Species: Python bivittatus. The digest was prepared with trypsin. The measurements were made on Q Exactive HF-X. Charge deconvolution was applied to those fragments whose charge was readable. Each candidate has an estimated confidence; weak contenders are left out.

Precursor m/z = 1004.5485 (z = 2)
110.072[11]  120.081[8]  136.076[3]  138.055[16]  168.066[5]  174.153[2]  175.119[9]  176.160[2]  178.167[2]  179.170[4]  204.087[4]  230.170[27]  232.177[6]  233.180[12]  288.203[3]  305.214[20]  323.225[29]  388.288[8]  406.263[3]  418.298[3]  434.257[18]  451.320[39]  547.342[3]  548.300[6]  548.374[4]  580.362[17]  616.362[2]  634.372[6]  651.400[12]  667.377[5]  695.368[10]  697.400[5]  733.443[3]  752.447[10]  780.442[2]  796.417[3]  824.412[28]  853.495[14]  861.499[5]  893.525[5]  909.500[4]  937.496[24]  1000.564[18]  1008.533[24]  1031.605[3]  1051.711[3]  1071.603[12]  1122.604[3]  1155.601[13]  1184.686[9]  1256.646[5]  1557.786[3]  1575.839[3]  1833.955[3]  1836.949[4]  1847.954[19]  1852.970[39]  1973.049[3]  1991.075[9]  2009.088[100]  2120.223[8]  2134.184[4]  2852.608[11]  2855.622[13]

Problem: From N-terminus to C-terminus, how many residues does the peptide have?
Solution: 12 residues long.

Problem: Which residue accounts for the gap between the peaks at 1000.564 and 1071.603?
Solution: A difference of 71.039 is observed; it matches alanine (A), residue mass 71.037.

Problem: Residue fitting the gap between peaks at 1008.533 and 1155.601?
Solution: That is a gap of 147.068, so it matches phenylalanine (F) (residue mass 147.068).

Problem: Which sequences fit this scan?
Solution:
1) [+304.2071]-ENFELAFTTAEK[+304.2071] (prob. 99%)

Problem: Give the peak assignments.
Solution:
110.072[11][?]  120.081[8][Imm-F]  136.076[3][?]  138.055[16][?]  168.066[5][?]  174.153[2][?]  175.119[9][?]  176.160[2][?]  178.167[2][?]  179.170[4][?]  204.087[4][?]  230.170[27][?]  232.177[6][?]  233.180[12][?]  288.203[3][?]  305.214[20][intact tag]  323.225[29][?]  388.288[8][?]  406.263[3][a1]  418.298[3][?]  434.257[18][b1]  451.320[39][y1]  547.342[3][?]  548.300[6][b2]  548.374[4][?]  580.362[17][y2]  616.362[2][?]  634.372[6][y3-NH3]  651.400[12][y3]  667.377[5][a3]  695.368[10][b3]  697.400[5][?]  733.443[3][?]  752.447[10][y4]  780.442[2][?]  796.417[3][a4]  824.412[28][b4]  853.495[14][y5]  861.499[5][?]  893.525[5][?]  909.500[4][a5]  937.496[24][b5]  1000.564[18][y6]  1008.533[24][b6]  1031.605[3][?]  1051.711[3][?]  1071.603[12][y7]  1122.604[3][?]  1155.601[13][b7]  1184.686[9][y8]  1256.646[5][b8]  1557.786[3][b11]  1575.839[3][?]  1833.955[3][?]  1836.949[4][?]  1847.954[19][?]  1852.970[39][?]  1973.049[3][?]  1991.075[9][?]  2009.088[100][?]  2120.223[8][?]  2134.184[4][?]  2852.608[11][?]  2855.622[13][?]